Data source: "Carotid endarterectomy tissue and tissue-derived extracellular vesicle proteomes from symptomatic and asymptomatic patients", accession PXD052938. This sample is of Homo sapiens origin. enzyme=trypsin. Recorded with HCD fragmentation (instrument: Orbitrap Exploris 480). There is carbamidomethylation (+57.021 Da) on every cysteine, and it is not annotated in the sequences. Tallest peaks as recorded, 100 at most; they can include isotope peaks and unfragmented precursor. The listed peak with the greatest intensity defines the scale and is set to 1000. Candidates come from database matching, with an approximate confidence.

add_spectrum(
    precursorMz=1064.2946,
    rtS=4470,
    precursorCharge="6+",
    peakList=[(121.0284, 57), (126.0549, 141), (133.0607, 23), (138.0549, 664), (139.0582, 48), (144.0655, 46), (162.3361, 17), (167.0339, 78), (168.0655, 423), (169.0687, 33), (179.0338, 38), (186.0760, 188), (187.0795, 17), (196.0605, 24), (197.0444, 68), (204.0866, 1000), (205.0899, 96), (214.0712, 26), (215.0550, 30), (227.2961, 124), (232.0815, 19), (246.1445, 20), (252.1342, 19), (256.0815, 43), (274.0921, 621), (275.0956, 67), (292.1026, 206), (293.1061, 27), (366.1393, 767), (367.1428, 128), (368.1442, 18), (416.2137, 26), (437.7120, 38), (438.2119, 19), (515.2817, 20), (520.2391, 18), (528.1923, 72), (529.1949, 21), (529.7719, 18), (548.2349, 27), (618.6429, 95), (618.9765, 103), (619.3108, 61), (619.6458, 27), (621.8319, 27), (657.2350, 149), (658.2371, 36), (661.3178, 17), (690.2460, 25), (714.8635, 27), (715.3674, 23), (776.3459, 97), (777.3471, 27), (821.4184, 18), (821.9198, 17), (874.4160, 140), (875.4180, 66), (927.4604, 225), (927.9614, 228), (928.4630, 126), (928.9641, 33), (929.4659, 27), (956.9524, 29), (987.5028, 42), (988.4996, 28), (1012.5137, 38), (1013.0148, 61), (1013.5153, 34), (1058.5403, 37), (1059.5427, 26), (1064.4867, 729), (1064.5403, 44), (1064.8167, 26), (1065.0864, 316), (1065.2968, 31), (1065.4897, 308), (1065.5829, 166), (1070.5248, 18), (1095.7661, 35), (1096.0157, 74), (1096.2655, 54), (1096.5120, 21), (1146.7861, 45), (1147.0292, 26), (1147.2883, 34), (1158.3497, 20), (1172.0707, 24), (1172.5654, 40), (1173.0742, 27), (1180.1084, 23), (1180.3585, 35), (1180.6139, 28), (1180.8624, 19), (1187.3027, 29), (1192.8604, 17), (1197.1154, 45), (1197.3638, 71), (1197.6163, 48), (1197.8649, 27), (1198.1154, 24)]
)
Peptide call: no confident match
Observed mass: 6379.724 Da